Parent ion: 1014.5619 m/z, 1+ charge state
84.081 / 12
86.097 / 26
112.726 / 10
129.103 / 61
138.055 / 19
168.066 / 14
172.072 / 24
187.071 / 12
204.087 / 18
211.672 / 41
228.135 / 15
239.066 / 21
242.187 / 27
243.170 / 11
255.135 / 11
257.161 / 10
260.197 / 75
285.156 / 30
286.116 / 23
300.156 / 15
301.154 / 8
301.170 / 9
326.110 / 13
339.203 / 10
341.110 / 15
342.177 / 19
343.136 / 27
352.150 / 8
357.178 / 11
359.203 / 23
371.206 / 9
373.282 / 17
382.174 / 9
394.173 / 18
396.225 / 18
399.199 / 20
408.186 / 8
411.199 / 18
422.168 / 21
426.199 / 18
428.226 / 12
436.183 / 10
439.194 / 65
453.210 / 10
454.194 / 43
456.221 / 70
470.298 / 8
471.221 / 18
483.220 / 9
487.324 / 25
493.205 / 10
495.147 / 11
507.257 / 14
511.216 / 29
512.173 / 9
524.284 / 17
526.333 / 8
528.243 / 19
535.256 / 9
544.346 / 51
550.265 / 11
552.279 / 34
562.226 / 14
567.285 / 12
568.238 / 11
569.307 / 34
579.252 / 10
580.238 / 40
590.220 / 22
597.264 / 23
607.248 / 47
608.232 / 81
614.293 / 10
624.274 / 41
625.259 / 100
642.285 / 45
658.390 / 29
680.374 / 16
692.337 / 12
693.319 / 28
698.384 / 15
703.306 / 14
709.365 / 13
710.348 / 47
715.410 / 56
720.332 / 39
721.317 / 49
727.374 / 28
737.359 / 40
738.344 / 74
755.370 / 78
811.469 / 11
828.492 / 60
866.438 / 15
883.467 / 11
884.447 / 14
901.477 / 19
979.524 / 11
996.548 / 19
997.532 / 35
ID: GELGNGNIKL
P(correct): 0.99
Other contenders: none
PTMs: none
Calculated mass: 1013.5506 Da
Precursor error: +4.0 ppm
Source protein: Proliferating cell nuclear antigen (PCNA, P12004)
Residues: 173-182
Species: Homo sapiens
Observed mass: 1013.555 Da
Residues whose order the peaks leave open: G1-E2
Peak annotations:
625.259 b7-NH3+
755.370 b8+
260.197 y2+
738.344 b8-NH3+
828.492 y8+
715.410 y7+
544.346 y5+
642.285 b7+
454.194 b5-NH3+
624.274 b7-H2O+
737.359 b8-H2O+
997.532 precursor-NH3+
285.156 internal-LGN
658.390 y6+
511.216 b6-NH3+
727.374 a8+
343.136 internal-GNGN
242.187 y2-H2O+
86.097 immonium L/I
487.324 y4+
286.116 internal-NGN
399.199 internal-NGNI
996.548 precursor-H2O+
528.243 b6+
342.177 internal-LGNG
471.221 b5+
373.282 y3+
300.156 b3+
698.384 y7-NH3+
866.438 b9-NH3+
84.081 immonium K-NH3
187.071 b2+
883.467 b9+
811.469 y8-NH3+
357.178 b4+
614.293 a7+
453.210 b5-H2O+

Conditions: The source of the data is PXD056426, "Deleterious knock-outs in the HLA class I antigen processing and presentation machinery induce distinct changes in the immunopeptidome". The sample originates from Homo sapiens. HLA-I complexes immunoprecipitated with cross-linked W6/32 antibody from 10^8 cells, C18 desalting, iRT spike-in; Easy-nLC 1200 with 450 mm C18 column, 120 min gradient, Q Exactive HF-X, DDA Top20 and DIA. Experimental condition: strain: HAP1; material: cultured cells; extract: HLA class I immunopeptides (W6/32 immunoprecipitation). Enzyme: none (no digestion step). Ion dissociation was performed by HCD.